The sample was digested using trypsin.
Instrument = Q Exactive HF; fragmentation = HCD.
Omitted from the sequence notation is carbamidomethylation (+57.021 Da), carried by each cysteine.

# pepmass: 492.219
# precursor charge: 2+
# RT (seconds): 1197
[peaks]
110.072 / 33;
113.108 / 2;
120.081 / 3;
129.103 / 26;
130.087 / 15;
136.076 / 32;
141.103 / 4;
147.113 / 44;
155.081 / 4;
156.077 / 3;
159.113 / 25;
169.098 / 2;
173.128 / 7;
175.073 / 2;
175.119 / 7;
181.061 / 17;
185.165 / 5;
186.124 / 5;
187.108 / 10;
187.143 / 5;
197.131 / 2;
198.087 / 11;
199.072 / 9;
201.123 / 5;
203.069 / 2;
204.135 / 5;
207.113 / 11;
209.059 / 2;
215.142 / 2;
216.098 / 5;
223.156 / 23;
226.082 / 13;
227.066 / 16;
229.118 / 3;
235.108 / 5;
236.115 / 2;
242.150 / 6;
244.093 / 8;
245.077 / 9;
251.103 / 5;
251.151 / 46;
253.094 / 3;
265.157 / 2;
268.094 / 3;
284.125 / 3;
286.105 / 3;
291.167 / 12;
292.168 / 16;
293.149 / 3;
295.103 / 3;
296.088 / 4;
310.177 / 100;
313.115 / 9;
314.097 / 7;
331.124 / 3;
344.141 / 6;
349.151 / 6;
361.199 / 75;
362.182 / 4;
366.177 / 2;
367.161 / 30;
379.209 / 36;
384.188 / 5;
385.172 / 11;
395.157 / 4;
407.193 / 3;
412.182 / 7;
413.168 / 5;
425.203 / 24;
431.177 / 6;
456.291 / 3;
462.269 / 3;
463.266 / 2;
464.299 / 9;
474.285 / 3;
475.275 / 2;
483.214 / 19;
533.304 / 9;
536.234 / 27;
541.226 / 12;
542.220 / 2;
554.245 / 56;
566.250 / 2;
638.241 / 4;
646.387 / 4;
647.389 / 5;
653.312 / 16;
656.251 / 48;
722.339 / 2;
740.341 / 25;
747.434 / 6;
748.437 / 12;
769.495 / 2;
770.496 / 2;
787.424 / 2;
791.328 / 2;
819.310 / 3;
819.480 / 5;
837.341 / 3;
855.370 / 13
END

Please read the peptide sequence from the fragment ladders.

In neutral form, the 2+ precursor at m/z 492.219 has a mass of 982.423 Da.

y series, read from the C-terminus, starting from water plus a proton (19.018):
y1 147.113: +128.095 = K
y2 310.177: +163.064 = Y
y3 425.203: +115.026 = D
y4 554.245: +129.042 = E
y5 653.312: +99.067 = V
y6 740.341: +87.029 = S
y7 855.370: +115.029 = D
Remaining mass between the last y ion and MH+: 128.06 = Q

b series read N-terminus first; origin at a proton (1.007):
b2 244.093: +243.086 = a gap, perhaps D + Q, or E + N, or G + W
b3 331.124: +87.031 = S

The matched peptide reads QDSVEDYK and has a calculated mass of 982.424 Da.

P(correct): 99%
Fragment ions: 310.177: y2 | 554.245: y4 | 656.251: b6-H2O | 147.113: y1 | 136.076: Imm-Y | 536.234: y4-H2O | 129.103: y1-H2O | 159.113: int. SV-CO | 740.341: y6 | 425.203: y3 | 483.214: p-H2O^2+ | 227.066: b2-NH3 | 653.312: y5 | 292.168: y2-H2O | 130.087: y1-NH3 | 855.370: y7 | 226.082: b2-H2O | 541.226: b5-H2O | 187.108: int. SV | 313.115: b3-H2O | 245.077: int. ED | 244.093: b2 | 412.182: b4-H2O | 314.097: b3-NH3 | 431.177: int. DSVE | 413.168: b4-NH3 | 216.098: a2 | 201.123: int. VE-CO | 229.118: int. VE | 819.310: b7-H2O | 293.149: y2-NH3 | 407.193: y3-H2O | 331.124: b3 | 169.098: int. SV-H2O | 722.339: y6-H2O